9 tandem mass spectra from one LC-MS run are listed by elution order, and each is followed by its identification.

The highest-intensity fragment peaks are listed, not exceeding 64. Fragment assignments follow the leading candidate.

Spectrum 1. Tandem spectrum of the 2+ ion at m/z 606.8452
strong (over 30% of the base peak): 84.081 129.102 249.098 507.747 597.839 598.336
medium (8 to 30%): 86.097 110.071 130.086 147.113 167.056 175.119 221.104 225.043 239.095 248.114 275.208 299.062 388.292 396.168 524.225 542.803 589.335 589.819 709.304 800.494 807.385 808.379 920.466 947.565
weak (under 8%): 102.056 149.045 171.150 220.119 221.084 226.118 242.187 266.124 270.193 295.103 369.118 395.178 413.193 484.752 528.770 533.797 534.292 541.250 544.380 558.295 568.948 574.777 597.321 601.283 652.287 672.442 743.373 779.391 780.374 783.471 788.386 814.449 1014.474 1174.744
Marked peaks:
- Imm-K-NH3, 84.081
- Imm-L/I, 86.097
- Imm-H, 110.071
- y1-H2O, 129.102
- y1-NH3, 130.086
- y1, 147.113
- internal IK, 242.187
- b2-H2O, 248.114
- b2-NH3, 249.098
- b2, 266.124
- y2, 275.208
- y3, 388.292
- b3-H2O, 395.178
- b3-NH3, 396.168
- b3, 413.193
- b4-NH3, 524.225
- b9²⁺, 533.797
- b4, 541.250
- y5, 544.380
- precursor-H2O²⁺, 597.839
- precursor-NH3²⁺, 598.336
- b5-NH3, 652.287
- y6, 672.442
- b6-NH3, 709.304
- y7-NH3, 783.471
- y7, 800.494
- b7-H2O, 807.385
- b7-NH3, 808.379
- b8-H2O, 920.466
- y8, 947.565
Assignment: QHFQQGVIKK, 99%
Monoisotopic mass: 1211.6775 Da
Mass error: -1.4 ppm
Explained intensity: 66%
Neutral mass: 1211.676 Da

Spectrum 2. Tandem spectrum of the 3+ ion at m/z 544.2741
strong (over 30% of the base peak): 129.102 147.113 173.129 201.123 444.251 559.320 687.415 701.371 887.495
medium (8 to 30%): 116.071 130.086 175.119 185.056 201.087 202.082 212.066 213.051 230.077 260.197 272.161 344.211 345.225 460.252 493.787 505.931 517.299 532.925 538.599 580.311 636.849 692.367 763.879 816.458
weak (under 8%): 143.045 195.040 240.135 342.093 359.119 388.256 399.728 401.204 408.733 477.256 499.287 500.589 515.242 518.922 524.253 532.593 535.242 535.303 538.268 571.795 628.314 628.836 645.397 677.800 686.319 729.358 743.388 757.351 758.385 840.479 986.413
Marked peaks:
- y1-H2O, 129.102
- y1-NH3, 130.086
- y1, 147.113
- a2, 202.082
- b2-H2O, 212.066
- b2-NH3, 213.051
- b2, 230.077
- y2, 260.197
- b3-NH3, 342.093
- b3, 359.119
- y3, 388.256
- y4-H2O, 499.287
- y12³⁺, 505.931
- y4, 517.299
- precursor-H2O³⁺, 538.268
- precursor-NH3³⁺, 538.599
- y9-NH3²⁺, 571.795
- y9²⁺, 580.311
- b5, 628.314
- y10²⁺, 636.849
- y5, 645.397
- b11-NH3²⁺, 677.800
- b11²⁺, 686.319
- y11-H2O²⁺, 692.367
- y11²⁺, 701.371
- a6, 729.358
- y6-NH3, 743.388
- b6, 757.351
- y12²⁺, 758.385
- b8, 986.413
Assignment: DNELRENDKEQLK, 99%
Monoisotopic mass: 1629.7958 Da
Mass error: +2.8 ppm
Explained intensity: 39%
Neutral mass: 1629.800 Da
Probable second peptide in the scan: TVAEKVDAVR, charge 2, m/z 544.31; its peaks: y1 175.119, b2 201.123, b3 272.161, y3 345.225, b4 401.204, y4 460.252, y5 559.320, y6 687.415, y7 816.458, y8 887.495

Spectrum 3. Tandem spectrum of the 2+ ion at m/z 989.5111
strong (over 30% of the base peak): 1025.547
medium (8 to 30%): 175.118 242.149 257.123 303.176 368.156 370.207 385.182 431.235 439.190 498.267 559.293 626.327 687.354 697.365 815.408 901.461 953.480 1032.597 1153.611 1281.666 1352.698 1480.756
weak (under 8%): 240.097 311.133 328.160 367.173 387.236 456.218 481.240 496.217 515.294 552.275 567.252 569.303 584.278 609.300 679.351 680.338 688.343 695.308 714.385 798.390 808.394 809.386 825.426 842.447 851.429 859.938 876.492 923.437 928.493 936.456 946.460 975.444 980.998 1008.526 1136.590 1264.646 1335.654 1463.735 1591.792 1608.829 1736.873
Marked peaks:
- y1, 175.118
- b2, 242.149
- internal QQ, 257.123
- y2, 303.176
- internal QQA, 328.160
- b3, 370.207
- internal QQQ, 385.182
- y3, 431.235
- internal QQQA, 456.218
- b4-NH3, 481.240
- b4, 498.267
- y4, 559.293
- b5-NH3, 609.300
- b5, 626.327
- b6-H2O, 679.351
- b6-NH3, 680.338
- y5, 687.354
- b6, 697.365
- y6-NH3, 798.390
- b7-NH3, 808.394
- y6, 815.408
- b7, 825.426
- y7, 928.493
- b8-NH3, 936.456
- b8, 953.480
- precursor-NH3²⁺, 980.998
- y8-NH3, 1008.526
- y8, 1025.547
- y9-NH3, 1136.590
- y9, 1153.611
- y10-NH3, 1264.646
- y10, 1281.666
- y11, 1352.698
- y12-NH3, 1463.735
- y12, 1480.756
- y13-NH3, 1591.792
- y13, 1608.829
- y14, 1736.873
Assignment: LQQQQAQQPLQQQQQR, 99%
Monoisotopic mass: 1977.0140 Da
Mass error: -3.2 ppm
Explained intensity: 77%
Neutral mass: 1977.008 Da

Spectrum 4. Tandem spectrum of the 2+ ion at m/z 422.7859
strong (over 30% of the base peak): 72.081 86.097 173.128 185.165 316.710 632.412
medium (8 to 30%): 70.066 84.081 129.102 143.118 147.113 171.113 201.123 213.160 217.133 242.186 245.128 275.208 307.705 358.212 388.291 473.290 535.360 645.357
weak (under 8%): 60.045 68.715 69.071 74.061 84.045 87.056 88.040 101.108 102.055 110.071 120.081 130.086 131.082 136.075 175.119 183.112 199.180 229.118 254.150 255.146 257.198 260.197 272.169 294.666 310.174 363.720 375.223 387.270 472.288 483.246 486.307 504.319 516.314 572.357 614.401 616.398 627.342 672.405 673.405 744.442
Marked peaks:
- Imm-P, 70.066
- Imm-V, 72.081
- Imm-K-NH3, 84.081
- Imm-L/I, 86.097
- Imm-K, 101.108
- Imm-F, 120.081
- y1-H2O, 129.102
- y1-NH3, 130.086
- y1, 147.113
- a2, 185.165
- b2, 213.160
- internal PF-CO, 217.133
- internal LK, 242.186
- internal PF, 245.128
- y2-H2O, 257.198
- y2, 275.208
- y5²⁺, 316.710
- internal PFL, 358.212
- y3, 388.291
- internal PFLK, 486.307
- y4, 535.360
- y5, 632.412
Assignment: LVPFLKK, 98%
Monoisotopic mass: 843.5582 Da
Mass error: -1.1 ppm
Explained intensity: 73%
Neutral mass: 843.557 Da

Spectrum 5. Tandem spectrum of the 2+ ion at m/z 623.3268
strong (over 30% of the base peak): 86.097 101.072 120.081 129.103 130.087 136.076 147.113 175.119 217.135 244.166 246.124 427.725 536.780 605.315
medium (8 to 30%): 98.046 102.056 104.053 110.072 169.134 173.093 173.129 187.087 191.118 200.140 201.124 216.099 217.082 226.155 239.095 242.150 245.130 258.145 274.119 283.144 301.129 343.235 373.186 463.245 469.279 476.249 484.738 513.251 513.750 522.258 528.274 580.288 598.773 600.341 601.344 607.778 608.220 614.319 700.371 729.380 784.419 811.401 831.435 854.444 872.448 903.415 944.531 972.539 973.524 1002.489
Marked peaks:
- Imm-E, 102.056
- y1-H2O, 129.103
- y1-NH3, 130.087
- y1, 147.113
- y2-H2O, 226.155
- y2, 244.166
- a2, 246.124
- b2, 274.119
- y3, 343.235
- precursor-H2O²⁺, 614.319
- b8, 903.415
- y9, 972.539
- b9, 1002.489
Assignment: SWGTEKVDVPK, 90%
Monoisotopic mass: 1244.6401 Da
Mass error: -0.8 ppm
Explained intensity: 27%
Neutral mass: 1244.639 Da

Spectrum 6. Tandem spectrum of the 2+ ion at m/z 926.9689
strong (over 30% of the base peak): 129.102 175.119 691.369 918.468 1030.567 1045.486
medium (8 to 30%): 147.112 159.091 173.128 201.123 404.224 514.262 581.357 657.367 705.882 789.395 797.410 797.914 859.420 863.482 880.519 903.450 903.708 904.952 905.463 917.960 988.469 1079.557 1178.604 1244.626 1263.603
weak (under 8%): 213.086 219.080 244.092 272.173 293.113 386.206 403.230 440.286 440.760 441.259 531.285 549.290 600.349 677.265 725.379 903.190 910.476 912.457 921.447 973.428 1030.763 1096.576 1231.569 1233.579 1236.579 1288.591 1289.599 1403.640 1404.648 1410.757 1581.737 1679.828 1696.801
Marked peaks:
- Imm-W, 159.091
- y1, 175.119
- y8²⁺, 440.760
- y8²⁺ iso1, 441.259
- y5-NH3, 581.357
- y12²⁺, 691.369
- y14²⁺, 797.410
- y14²⁺ iso1, 797.914
- y8-NH3, 863.482
- y8, 880.519
- precursor-H2O²⁺, 917.960
- precursor-H2O²⁺ iso1, 918.468
- b9, 973.428
- y10-NH3, 1079.557
- y10, 1096.576
Assignment: ASTPDWVSEGPQPGLRR, 90%
Monoisotopic mass: 1851.9228 Da
Mass error: +0.3 ppm
Explained intensity: 35%
Neutral mass: 1851.923 Da

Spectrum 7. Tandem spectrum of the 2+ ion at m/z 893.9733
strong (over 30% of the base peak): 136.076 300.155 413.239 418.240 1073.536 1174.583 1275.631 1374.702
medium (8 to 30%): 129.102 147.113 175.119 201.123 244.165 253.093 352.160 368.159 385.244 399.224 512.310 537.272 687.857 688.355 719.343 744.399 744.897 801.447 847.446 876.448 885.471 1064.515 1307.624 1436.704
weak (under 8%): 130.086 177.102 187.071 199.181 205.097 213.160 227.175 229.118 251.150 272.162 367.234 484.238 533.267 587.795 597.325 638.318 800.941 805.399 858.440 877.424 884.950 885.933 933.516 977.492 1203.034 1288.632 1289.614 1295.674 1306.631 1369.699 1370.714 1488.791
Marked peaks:
- y1, 175.119
- b2, 187.071
- internal LI-CO, 199.181
- internal VT, 201.123
- internal IV, 213.160
- internal LI, 227.175
- internal DL, 229.118
- a3, 272.162
- b3, 300.155
- a4, 385.244
- internal VTTP, 399.224
- b4, 413.239
- y4, 418.240
- b5, 512.310
- y5, 533.267
- y9²⁺, 537.272
- y10²⁺, 587.795
- y11²⁺, 638.318
- y12²⁺, 687.857
- y12²⁺ iso1, 688.355
- y6, 719.343
- y13²⁺, 744.399
- y13²⁺ iso1, 744.897
- y14²⁺, 800.941
- y14²⁺ iso1, 801.447
- y7, 847.446
- y9, 1073.536
- y10, 1174.583
- y11, 1275.631
- b12, 1369.699
- y12, 1374.702
Assignment: ADLIVTTPEKWDGVSR, 99%
Monoisotopic mass: 1785.9261 Da
Mass error: +3.3 ppm
Explained intensity: 66%
Neutral mass: 1785.932 Da

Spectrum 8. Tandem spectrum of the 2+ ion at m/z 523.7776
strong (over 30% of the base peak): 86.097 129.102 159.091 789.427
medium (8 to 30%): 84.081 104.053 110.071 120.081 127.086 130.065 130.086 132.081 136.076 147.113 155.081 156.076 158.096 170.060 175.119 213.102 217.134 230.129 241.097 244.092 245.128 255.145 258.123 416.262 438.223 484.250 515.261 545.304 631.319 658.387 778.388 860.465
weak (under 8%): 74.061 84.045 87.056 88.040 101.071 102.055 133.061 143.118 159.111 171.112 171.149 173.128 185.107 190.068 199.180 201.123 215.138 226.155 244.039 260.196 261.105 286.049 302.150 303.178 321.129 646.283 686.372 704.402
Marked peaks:
- Imm-E-H2O, 84.045
- Imm-L/I, 86.097
- Imm-Q, 101.071
- Imm-E, 102.055
- Imm-M, 104.053
- Imm-W, 159.091
- y1, 175.119
- a2, 230.129
- b2, 258.123
- y3, 416.262
- precursor-NH3²⁺, 515.261
- y4, 545.304
- y5, 658.387
- y6, 789.427
- y7, 860.465
Assignment: WAMLEQIR, 99%
Monoisotopic mass: 1045.5379 Da
Mass error: +2.6 ppm
Explained intensity: 41%
Neutral mass: 1045.541 Da

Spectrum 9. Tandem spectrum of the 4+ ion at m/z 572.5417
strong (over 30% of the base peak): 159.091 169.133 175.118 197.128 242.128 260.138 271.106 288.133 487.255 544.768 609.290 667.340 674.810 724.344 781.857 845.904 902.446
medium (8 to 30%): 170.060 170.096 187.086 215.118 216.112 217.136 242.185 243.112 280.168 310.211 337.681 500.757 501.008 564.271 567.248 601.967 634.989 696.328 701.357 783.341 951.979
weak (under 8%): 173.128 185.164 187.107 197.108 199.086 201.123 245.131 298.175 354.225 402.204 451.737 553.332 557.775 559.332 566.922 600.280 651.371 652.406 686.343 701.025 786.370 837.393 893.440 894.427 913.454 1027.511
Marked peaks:
- Imm-W, 159.091
- internal PV-CO, 169.133
- y1, 175.118
- internal PV, 197.128
- internal IK, 242.185
- a2, 260.138
- y4²⁺, 280.168
- b2, 288.133
- internal TPV, 298.175
- internal PVI, 310.211
- y5²⁺, 337.681
- y6²⁺, 402.204
- y7²⁺, 451.737
- y8²⁺, 487.255
- y17⁴⁺, 500.757
- y17⁴⁺ iso1, 501.008
- y9²⁺, 544.768
- internal PVIKD, 553.332
- y4, 559.332
- y14³⁺, 564.271
- y10-H2O²⁺, 600.280
- y15³⁺, 601.967
- y10²⁺, 609.290
- y16³⁺, 634.989
- y17³⁺, 667.340
- y11²⁺, 674.810
- y18³⁺, 701.025
- y18³⁺ iso1, 701.357
- y12²⁺, 724.344
- y13²⁺, 781.857
- y6-NH3, 786.370
- y14-NH3²⁺, 837.393
- y14²⁺, 845.904
- y15-H2O²⁺, 893.440
- y15²⁺, 902.446
- y16²⁺, 951.979
Assignment: WTPVIKDVMEDAVEDRLDR, 99%
Monoisotopic mass: 2286.1314 Da
Mass error: +2.7 ppm
Explained intensity: 78%
Neutral mass: 2286.138 Da

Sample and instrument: Species listed for the study: Homo sapiens and Mus musculus. Digestion protease: trypsin. The experiment used Q Exactive as its mass spectrometer.